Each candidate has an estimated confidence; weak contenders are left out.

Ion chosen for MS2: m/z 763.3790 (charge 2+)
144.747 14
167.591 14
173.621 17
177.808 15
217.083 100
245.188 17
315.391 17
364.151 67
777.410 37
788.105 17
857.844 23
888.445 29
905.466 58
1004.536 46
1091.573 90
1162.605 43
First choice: SEFASVQNTSTNIK - strong, 90%
Formula: C64H104N18O25
Monoisotopic mass: 1524.7420 Da
Precursor error: +0.9 ppm
Share of listed intensity explained: 78%
Bonds covered: 6 of 13
Organism: Plasmodium berghei
Order taken from the database: S1-E2, N8-K14
Peak identities: 777.410 [y7] | 905.466 [y8] | 1004.536 [y9] | 1091.573 [y10] | 1162.605 [y11] | 217.083 [b2] | 364.151 [b3] | 888.445 [y8-NH3]

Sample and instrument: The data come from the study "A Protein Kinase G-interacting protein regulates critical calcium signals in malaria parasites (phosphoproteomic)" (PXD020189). Derived from Plasmodium berghei ANKA. The sample: strain: ANKA. For digestion, trypsin was used. The mass spectrometer used for acquisition was Orbitrap Fusion Lumos.